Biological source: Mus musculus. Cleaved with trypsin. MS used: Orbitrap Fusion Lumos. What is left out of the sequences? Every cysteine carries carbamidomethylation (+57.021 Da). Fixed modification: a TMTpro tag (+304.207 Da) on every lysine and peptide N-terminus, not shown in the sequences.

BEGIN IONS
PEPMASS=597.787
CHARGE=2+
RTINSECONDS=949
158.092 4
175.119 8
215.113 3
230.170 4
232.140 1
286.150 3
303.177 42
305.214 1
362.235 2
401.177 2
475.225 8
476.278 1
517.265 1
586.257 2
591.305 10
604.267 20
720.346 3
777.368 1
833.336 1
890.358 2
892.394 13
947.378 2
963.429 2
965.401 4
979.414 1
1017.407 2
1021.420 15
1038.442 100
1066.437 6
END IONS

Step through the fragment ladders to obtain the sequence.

The precursor ion at m/z 597.787 carries charge 2+, so its neutral mass is 1193.559 Da.

The y series goes from the C-terminus, and its starting value is water plus a proton (19.018):
y1 175.119: +156.101 = R
y2 232.140: +57.021 = G
y3 303.177: +71.037 = A
y5 475.225: +172.048 = maybe D + G; order not shown
y6 604.267: +129.042 = E
y(n) 833.336: +229.069 = maybe D + N; order not shown
Mass difference, last y ion to MH+: 361.23 = G with the terminal +304.21

b series read N-terminus first; origin at a proton (1.007):
b1 362.235: +361.228 = G with the terminal +304.21
b(n) 476.278: +114.043 = possibly N, or G + G
b(n) 591.305: +115.027 = D
b(n) 720.346: +129.041 = E
b(n) 777.368: +57.022 = G
b(n) 892.394: +115.026 = D
b(n) 963.429: +71.035 = A
The gap from the last b ion to the whole peptide (MH+, less water) is 213.13, which corresponds to maybe G + R, or N + V; order not shown

Combined: G{114.043}DEGDAGR. These steps give only the mass of each gap.

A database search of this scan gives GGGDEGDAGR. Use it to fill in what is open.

114.043 Da is GG, whose residues add up to 114.043.
Its calculated mass is 1193.560 Da, and the precursor gives 1193.559.

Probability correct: 99%
Assigned peaks:
y3 303.177
y6 604.267
b7 892.394
b4 591.305
y5 475.225
y1 175.119
y1-NH3 158.092
y2-NH3 215.113
y3-NH3 286.150
b5 720.346
y6-H2O 586.257
b1 362.235
y4-NH3 401.177
b8 963.429
y9 833.336
y2 232.140
b3 476.278
intact tag 305.214
b6 777.368